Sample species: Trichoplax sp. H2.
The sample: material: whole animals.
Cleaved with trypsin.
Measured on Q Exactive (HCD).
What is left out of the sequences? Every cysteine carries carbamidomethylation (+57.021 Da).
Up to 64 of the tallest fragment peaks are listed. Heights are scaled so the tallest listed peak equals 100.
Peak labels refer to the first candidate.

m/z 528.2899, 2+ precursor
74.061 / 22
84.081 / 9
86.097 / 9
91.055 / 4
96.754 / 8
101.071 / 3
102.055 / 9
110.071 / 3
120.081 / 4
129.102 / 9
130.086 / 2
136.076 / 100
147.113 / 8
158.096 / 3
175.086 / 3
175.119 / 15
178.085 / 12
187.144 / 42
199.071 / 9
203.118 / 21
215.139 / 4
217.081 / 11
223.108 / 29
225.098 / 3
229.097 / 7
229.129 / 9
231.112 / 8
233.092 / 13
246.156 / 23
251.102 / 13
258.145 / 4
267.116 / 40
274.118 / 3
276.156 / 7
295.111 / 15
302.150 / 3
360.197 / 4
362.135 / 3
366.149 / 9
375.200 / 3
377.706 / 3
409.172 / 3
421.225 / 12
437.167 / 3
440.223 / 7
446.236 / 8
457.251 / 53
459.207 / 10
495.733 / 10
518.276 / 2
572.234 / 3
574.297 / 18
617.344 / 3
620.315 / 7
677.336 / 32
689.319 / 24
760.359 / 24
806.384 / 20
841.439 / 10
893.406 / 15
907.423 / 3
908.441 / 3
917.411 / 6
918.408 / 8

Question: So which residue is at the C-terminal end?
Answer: Lysine (K)

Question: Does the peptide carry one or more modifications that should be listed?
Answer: None to report.

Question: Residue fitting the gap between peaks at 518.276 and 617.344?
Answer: The interval measures 99.068 and matches valine (V), residue mass 99.068.

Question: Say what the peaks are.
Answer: 74.061 -> a1; 84.081 -> imm. K-NH3; 86.097 -> imm. L/I; 102.055 -> imm. E; 110.071 -> imm. H; 129.102 -> y1-H2O; 130.086 -> y1-NH3; 147.113 -> y1; 187.144 -> a2; 215.139 -> b2; 258.145 -> y2-H2O; 276.156 -> y2; 377.706 -> y6 2+; 421.225 -> y7 2+; 446.236 -> b8-H2O 2+; 518.276 -> y4; 617.344 -> y5; 841.439 -> y7

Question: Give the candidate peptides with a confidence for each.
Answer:
1. TISHVIEEK (0.99)
Likely co-fragmented peptide: YSEGYPGQR (2+), giving 175.119 -> y1; 251.102 -> b2; 360.197 -> y3; 437.167 -> b4; 457.251 -> y4; 620.315 -> y5; 677.336 -> y6; 893.406 -> y8